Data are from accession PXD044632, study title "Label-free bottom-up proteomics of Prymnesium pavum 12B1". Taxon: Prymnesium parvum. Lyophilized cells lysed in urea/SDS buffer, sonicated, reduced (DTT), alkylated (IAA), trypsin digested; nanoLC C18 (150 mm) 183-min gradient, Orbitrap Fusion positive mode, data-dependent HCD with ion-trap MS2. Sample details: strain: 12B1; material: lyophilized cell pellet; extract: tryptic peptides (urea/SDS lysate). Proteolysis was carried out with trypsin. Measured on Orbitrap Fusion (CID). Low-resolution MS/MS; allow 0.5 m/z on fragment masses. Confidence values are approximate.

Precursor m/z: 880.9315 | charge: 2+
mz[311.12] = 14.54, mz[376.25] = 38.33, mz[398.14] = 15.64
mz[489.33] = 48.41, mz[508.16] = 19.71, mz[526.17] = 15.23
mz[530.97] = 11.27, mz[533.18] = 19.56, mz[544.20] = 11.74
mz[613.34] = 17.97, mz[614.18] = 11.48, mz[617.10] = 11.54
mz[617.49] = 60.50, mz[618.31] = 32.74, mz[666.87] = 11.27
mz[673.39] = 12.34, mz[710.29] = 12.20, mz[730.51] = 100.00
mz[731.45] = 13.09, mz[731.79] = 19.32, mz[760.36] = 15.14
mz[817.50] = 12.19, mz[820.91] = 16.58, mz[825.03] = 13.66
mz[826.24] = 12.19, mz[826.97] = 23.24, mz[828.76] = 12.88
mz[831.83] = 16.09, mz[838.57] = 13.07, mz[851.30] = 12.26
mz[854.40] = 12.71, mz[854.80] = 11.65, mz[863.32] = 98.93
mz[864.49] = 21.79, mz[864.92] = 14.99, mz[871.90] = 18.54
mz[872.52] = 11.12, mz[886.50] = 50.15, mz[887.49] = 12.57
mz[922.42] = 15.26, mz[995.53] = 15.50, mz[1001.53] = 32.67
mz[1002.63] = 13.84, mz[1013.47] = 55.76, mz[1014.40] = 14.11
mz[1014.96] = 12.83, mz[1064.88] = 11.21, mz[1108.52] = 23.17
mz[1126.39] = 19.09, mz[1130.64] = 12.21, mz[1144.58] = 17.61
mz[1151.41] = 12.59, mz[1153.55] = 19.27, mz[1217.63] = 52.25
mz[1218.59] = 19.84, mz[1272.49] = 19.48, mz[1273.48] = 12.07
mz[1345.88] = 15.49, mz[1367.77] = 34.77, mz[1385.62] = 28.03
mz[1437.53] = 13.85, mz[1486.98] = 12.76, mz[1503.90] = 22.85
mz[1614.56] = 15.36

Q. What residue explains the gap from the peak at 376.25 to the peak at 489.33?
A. Measured gap 113.08 versus residue mass 113.08: a match to leucine or isoleucine (L/I).

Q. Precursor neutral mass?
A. Multiplying (m/z − 1.00728) by 2 gives a neutral mass of 1759.848 Da.

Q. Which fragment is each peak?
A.
- y3, 376.25
- y4, 489.33
- y5, 617.49
- y6, 730.51
- y8, 886.50
- y9, 1001.53
- y10, 1130.64
- y11, 1217.63
- y12 2+, 673.39
- y14, 1503.90
- b5, 544.20
- b7, 760.36
- b11, 1144.58
- b12, 1272.49
- b13, 1385.62
- b3-H2O, 311.12
- b4-H2O, 398.14
- b5-H2O, 526.17
- b6-H2O, 613.34
- b10-H2O, 1013.47
- precursor-H2O 2+, 871.90
- y5 13C, 618.31
- y6 13C, 731.45
- y8 13C, 887.49
- y9 13C, 1002.63
- y11 13C, 1218.59
- b12 13C, 1273.48

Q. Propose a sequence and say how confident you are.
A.
1. EQASQSEDGVLQLTQK (0.99)

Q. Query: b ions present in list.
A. b5, b7, b11, b12 and b13.